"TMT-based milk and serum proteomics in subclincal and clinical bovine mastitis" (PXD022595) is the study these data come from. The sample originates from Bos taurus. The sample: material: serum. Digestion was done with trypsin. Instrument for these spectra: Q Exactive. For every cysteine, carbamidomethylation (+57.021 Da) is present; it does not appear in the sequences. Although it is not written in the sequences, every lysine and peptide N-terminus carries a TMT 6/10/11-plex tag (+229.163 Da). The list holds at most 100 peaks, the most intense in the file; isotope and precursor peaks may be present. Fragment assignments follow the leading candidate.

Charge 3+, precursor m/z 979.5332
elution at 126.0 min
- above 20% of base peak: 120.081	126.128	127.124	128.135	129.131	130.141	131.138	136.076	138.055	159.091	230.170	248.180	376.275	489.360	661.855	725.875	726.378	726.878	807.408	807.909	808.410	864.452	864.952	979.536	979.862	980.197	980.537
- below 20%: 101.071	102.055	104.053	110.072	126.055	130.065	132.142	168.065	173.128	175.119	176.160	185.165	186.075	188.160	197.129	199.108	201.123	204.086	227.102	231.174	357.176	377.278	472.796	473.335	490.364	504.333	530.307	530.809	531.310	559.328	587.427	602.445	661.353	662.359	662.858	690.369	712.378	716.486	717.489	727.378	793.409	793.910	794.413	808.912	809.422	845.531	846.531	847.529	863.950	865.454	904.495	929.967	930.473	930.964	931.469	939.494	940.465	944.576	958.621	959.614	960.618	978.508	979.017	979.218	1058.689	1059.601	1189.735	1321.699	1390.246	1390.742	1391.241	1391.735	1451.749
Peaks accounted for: -
Match: unknown